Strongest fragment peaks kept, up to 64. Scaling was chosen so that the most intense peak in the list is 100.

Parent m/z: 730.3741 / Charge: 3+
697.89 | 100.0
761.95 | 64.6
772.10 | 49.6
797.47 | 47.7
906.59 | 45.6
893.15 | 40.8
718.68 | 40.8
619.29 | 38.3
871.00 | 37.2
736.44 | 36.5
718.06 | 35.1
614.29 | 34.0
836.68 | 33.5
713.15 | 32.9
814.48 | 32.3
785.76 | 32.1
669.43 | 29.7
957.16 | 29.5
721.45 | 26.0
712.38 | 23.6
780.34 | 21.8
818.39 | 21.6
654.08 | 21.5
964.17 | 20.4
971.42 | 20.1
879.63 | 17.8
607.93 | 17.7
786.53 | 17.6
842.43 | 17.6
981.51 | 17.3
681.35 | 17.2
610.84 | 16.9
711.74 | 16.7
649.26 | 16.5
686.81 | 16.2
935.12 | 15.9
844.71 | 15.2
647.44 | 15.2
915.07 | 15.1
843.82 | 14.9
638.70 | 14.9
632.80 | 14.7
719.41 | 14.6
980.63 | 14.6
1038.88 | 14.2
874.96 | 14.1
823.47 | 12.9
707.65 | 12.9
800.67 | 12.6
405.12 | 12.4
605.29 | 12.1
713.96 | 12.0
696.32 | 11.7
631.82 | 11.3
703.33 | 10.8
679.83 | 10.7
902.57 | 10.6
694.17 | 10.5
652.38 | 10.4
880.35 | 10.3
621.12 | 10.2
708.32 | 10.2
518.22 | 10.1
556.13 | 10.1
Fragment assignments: [(772.10, "y14²⁺"), (893.15, "y7"), (736.44, "y13²⁺"), (718.06, "b6"), (836.68, "y15²⁺"), (785.76, "b14²⁺"), (964.17, "y8"), (707.65, "y12²⁺"), (405.12, "b3"), (902.57, "b16²⁺")]
Suggested sequence: LYQLEAGSIIHALC(cam)FSPNR
Conf.: firm
Modified residues: carbamidomethylation on C14; Chemical formula: C98H153N27O28S; Theoretical neutral mass: 2188.1099 Da; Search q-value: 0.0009

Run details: Only two runs are present: one labelled as a control and one labelled 'PDSSalt', probably a salt treatment or a different sample type. Digest: trypsin. Peptides were fragmented with CID. The fragment scans are low resolution (about ±0.5 m/z).